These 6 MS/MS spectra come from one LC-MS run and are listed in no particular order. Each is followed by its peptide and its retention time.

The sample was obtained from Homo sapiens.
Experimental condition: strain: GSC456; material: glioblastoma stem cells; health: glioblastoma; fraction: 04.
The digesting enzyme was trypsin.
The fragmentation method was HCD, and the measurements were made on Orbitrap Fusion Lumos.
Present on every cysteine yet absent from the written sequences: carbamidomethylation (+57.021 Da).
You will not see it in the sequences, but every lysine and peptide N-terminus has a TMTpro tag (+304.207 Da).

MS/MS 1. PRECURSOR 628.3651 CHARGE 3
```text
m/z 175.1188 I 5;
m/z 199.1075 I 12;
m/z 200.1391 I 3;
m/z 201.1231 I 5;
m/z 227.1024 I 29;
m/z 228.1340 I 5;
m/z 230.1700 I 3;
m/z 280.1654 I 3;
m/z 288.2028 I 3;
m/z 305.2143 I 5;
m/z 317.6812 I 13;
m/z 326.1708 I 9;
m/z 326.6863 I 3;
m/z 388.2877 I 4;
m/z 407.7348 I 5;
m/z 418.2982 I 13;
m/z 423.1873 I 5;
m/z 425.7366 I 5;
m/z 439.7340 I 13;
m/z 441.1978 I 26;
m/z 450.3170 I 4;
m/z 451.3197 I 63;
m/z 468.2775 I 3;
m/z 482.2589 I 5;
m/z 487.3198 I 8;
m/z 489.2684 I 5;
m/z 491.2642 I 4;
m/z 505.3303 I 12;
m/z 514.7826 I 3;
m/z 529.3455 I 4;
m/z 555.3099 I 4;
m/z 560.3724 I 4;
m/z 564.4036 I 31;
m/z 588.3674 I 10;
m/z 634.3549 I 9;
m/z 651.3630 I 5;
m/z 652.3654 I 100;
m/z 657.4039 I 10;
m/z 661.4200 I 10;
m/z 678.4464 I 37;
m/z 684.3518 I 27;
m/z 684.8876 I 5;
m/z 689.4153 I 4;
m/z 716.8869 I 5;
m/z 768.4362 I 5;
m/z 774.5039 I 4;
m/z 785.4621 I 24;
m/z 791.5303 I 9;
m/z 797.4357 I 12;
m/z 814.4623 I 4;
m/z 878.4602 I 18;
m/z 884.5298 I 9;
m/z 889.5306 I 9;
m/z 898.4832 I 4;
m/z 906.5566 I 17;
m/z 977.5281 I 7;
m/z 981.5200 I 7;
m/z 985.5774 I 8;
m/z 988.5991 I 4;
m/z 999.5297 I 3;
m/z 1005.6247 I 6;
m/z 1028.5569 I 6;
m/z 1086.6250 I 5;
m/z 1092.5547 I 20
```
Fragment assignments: 652.3654 (b3), 451.3197 (y1), 678.4464 (y3), 564.4036 (y2), 227.1024 (int(PE)), 441.1978 (int(PEVD)), 1092.5547 (b7), 878.4602 (b5), 906.5566 (y5), 418.2982 (b1), 505.3303 (b2), 199.1075 (int(PE-CO)), 588.3674 (b3-CH4SO), 661.4200 (y3-NH3), 889.5306 (y5-NH3), 634.3549 (b3-H2O), 326.1708 (int(PEV)), 791.5303 (y4), 487.3198 (b2-H2O), 977.5281 (b6), 1005.6247 (y6), 1028.5569 (b7-CH4SO), 305.2143 (intact tag), 489.2684 (y10+++), 228.1340 (int(LN)), 814.4623 (b5-CH4SO), 988.5991 (y6-NH3), 774.5039 (y4-NH3), 200.1391 (int(LN-CO))
Sequence: ISM[+15.9949]PEVDLNLK
Probability correct: 0.99
RT: 95.2 min

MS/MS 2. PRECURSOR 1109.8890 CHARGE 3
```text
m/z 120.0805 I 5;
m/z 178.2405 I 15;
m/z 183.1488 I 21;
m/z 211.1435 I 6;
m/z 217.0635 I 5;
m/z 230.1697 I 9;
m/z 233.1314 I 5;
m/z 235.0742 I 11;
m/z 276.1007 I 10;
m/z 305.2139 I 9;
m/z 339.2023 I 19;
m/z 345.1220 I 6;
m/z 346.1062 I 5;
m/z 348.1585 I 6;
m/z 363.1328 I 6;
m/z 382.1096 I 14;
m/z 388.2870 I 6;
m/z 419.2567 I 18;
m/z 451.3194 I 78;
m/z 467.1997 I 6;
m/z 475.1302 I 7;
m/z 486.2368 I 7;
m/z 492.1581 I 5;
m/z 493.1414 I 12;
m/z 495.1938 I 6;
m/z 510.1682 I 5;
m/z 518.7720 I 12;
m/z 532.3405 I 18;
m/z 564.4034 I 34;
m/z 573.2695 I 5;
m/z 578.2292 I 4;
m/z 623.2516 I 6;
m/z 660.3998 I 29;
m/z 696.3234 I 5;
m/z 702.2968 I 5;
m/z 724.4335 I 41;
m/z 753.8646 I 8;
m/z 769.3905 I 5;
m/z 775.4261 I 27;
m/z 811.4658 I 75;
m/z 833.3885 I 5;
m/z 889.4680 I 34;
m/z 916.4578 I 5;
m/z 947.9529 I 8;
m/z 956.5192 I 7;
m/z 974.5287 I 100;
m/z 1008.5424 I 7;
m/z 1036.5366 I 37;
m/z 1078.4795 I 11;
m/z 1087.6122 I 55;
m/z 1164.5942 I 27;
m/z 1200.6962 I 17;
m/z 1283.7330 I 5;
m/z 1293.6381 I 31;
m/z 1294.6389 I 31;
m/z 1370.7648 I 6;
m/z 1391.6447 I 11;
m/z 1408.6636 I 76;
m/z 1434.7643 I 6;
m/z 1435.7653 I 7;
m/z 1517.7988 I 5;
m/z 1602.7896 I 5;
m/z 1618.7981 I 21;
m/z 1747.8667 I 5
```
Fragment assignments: 974.5287 (y5), 451.3194 (y1), 1408.6636 (b9), 811.4658 (y4), 1087.6122 (y6), 724.4335 (y3), 1036.5366 (b6), 564.4034 (y2), 889.4680 (b5), 1294.6389 (b8 13C), 1293.6381 (b8), 660.3998 (b3), 775.4261 (b4), 1164.5942 (b7), 1618.7981 (b11), 183.1488 (int(PI-CO)), 339.2023 (int(PIQ)), 532.3405 (b2), 419.2567 (b1), 1200.6962 (y7), 382.1096 (int(M[+15.9949]SM[+15.9949])), 235.0742 (int(M[+15.9949]S)), 1391.6447 (b9-NH3), 276.1007 (int(QM[+15.9949])), 305.2139 (intact tag), 1008.5424 (a6), 486.2368 (int(PIQM[+15.9949])), 1435.7653 (y9 13C), 956.5192 (y5-H2O), 345.1220 (int(QM[+15.9949]S-H2O)), 1370.7648 (y9-CH4SO), 1434.7643 (y9), 211.1435 (int(PI)), 348.1585 (int(SM[+15.9949]I)), 363.1328 (int(QM[+15.9949]S)), 495.1938 (int(M[+15.9949]SM[+15.9949]I)), 1283.7330 (y8-CH4SO), 1517.7988 (y10-CH4SO), 573.2695 (int(PIQM[+15.9949]S)), 120.0805 (imm. F), 510.1682 (int(QM[+15.9949]SM[+15.9949])), 217.0635 (int(M[+15.9949]S-H2O))
Sequence: NLQDNFQEDPIQM[+15.9949]SM[+15.9949]IIYSCLK
Probability correct: 0.99
RT: 120.5 min

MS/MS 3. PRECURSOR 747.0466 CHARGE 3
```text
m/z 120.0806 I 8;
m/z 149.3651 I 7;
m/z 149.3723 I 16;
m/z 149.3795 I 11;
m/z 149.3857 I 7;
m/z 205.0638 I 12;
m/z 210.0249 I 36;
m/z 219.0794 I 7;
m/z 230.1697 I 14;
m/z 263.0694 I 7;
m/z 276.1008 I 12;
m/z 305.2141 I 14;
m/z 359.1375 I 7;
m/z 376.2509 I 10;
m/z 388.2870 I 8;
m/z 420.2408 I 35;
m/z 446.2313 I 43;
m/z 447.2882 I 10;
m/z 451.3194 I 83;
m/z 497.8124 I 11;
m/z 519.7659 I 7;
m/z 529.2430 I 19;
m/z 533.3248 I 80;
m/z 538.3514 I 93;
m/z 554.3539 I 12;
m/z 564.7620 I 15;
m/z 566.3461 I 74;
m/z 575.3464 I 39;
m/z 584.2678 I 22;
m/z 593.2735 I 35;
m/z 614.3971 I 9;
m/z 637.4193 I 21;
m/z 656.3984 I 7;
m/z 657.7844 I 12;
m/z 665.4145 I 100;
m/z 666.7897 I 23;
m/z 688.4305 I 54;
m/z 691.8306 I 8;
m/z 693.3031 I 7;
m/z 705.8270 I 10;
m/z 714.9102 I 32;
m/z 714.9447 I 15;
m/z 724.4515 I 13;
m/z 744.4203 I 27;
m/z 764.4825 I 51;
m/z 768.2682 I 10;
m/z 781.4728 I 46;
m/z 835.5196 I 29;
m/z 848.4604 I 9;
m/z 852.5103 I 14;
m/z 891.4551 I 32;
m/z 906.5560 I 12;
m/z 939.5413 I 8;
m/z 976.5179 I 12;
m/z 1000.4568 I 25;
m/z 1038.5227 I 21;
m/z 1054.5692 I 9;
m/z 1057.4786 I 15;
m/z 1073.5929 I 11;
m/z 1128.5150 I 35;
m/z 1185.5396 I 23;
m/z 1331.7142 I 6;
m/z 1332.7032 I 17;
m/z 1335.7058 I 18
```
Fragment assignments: 538.3514 (y2), 451.3194 (y1), 533.3248 (b2), 781.4728 (y5), 420.2408 (b1), 891.4551 (b5), 744.4203 (b4), 1038.5227 (b6), 637.4193 (y3), 852.5103 (y6), 305.2141 (intact tag), 724.4515 (y4), 768.2682 (int(PNM[+15.9949]FM[+15.9949]D)), 1054.5692 (y8), 939.5413 (y7), 120.0806 (imm. F), 359.1375 (int(PNM[+15.9949]))
Sequence: DIPNM[+15.9949]FM[+15.9949]DSAGSVSK
Probability correct: 0.99
RT: 79.4 min

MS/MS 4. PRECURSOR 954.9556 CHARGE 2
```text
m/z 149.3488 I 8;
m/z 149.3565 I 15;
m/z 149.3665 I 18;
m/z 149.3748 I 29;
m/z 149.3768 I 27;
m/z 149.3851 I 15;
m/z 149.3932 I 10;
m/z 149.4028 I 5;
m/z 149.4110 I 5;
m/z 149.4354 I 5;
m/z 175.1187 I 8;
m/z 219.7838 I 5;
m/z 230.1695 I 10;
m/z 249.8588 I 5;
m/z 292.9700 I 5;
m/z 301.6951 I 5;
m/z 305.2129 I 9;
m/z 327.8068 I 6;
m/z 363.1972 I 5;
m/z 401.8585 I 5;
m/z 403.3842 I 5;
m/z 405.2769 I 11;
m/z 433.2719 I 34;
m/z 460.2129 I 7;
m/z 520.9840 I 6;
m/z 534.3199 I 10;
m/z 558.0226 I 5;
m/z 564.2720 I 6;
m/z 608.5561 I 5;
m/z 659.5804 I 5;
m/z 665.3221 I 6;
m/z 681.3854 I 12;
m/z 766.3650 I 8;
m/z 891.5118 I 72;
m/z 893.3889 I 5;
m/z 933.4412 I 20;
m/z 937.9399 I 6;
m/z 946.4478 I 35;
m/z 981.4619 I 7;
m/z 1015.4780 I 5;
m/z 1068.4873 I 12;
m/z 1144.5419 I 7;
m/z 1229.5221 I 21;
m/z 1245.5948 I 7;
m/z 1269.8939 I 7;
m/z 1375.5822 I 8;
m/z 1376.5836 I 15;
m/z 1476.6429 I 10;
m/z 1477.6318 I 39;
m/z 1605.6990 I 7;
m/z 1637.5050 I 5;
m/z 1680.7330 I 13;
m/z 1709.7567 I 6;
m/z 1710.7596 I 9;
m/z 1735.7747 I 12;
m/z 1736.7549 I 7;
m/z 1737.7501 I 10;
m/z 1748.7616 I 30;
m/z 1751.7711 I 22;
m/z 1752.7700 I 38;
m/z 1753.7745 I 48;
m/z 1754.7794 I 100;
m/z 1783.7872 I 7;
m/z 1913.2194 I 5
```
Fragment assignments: 946.4478 (parent-NH3++), 433.2719 (b1), 681.3854 (b3), 1068.4873 (y10), 405.2769 (a1), 534.3199 (b2), 1476.6429 (y13), 305.2129 (intact tag), 175.1187 (y1), 1375.5822 (y12), 766.3650 (y7), 460.2129 (y4-NH3), 981.4619 (y9), 665.3221 (y6), 564.2720 (y5), 1015.4780 (b6), 363.1972 (y3)
Sequence: QTFCSSQTTSNTSR
Probability correct: 0.99
RT: 35.0 min

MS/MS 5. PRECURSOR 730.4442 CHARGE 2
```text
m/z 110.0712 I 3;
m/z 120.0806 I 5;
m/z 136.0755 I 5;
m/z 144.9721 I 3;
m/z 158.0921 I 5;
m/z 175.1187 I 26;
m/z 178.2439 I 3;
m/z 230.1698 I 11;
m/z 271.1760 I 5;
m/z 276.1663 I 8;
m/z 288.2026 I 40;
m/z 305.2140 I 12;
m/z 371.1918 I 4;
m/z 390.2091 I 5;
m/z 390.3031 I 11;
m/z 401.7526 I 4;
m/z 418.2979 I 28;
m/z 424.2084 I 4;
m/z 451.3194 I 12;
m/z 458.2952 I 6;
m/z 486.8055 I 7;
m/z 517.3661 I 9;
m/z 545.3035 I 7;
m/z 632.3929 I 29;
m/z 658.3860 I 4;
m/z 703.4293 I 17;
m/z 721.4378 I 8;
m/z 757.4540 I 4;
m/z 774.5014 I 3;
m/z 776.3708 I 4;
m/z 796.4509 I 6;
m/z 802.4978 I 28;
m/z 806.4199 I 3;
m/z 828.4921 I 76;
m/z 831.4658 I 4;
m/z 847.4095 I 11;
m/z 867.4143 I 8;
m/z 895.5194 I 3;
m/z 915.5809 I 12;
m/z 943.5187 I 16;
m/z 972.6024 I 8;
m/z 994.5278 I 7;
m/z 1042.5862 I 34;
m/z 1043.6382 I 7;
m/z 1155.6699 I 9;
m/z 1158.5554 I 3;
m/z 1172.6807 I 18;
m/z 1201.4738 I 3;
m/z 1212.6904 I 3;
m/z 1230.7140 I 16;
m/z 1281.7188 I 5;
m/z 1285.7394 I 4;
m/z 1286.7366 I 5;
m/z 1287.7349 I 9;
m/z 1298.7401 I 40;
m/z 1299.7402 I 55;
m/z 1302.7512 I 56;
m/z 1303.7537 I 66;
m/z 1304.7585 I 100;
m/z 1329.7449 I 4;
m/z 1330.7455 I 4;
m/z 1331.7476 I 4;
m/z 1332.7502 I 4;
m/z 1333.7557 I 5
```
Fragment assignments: 828.4921 (y8), 288.2026 (y2), 1042.5862 (y10), 632.3929 (b3), 802.4978 (b5), 418.2979 (b1), 175.1187 (y1), 1172.6807 (b9), 703.4293 (b4), 943.5187 (y9), 305.2140 (intact tag), 915.5809 (b6), 390.3031 (a1), 517.3661 (b2), 721.4378 (parent-H2O++), 972.6024 (b7), 1043.6382 (b8), 545.3035 (y5), 158.0921 (y1-NH3), 271.1760 (y2-NH3), 658.3860 (y6), 371.1918 (int(LGAE)), 757.4540 (y7), 774.5014 (a5)
Sequence: LVDAVLGAEIR
Probability correct: 0.99
RT: 113.0 min

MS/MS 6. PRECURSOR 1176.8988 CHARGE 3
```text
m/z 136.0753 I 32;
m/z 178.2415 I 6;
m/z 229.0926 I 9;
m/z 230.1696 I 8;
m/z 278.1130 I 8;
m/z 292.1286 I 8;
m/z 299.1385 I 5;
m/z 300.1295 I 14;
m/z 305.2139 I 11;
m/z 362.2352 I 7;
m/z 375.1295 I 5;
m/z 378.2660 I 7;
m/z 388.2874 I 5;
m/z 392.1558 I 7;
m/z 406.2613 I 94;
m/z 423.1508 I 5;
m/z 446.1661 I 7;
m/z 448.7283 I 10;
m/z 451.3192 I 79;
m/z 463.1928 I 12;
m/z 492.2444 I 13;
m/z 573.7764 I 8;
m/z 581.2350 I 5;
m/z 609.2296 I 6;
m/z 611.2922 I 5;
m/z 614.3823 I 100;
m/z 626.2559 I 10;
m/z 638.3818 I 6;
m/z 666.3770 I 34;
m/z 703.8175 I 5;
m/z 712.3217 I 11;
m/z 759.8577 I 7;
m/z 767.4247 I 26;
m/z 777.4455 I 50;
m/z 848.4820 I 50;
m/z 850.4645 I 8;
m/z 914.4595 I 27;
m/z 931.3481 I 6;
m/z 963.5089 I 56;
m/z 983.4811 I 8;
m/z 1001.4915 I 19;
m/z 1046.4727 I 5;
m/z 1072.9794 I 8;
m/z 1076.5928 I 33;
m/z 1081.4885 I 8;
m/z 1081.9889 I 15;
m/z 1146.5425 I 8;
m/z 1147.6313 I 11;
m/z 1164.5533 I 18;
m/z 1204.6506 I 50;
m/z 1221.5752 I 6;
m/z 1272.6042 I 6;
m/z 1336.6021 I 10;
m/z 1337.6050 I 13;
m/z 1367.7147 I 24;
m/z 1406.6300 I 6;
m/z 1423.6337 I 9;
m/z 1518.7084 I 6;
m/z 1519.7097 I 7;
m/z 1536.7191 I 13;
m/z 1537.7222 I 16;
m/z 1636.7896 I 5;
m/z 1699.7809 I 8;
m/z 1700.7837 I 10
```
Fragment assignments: 614.3823 (y2), 406.2613 (b1), 451.3192 (y1), 963.5089 (y5), 777.4455 (y3), 848.4820 (y4), 1204.6506 (y8), 666.3770 (b3), 1076.5928 (y6), 136.0753 (imm. Y), 914.4595 (b5), 767.4247 (b4), 1367.7147 (y9), 1001.4915 (b6), 1164.5533 (b7), 1537.7222 (b11 13C), 300.1295 (int(NNA)), 1536.7191 (b11), 1337.6050 (b9 13C), 463.1928 (int(YNNA)), 1147.6313 (y7), 305.2139 (intact tag), 1336.6021 (b9), 1700.7837 (b12 13C), 229.0926 (int(NN)), 1423.6337 (b10), 983.4811 (b6-H2O), 1699.7809 (b12), 292.1286 (int(AYG)), 278.1130 (int(YN)), 850.4645 (b5-CH4SO), 1146.5425 (b7-H2O), 378.2660 (a1), 392.1558 (int(YNN)), 1519.7097 (b11-H2O 13C), 1518.7084 (b11-H2O), 1221.5752 (b8), 1272.6042 (b9-CH4SO), 638.3818 (a3), 423.1508 (int(SYGD))
Sequence: TPYTM[+15.9949]SYGDSLYYNNAYGALDAYYK
Probability correct: 0.99
RT: 117.6 min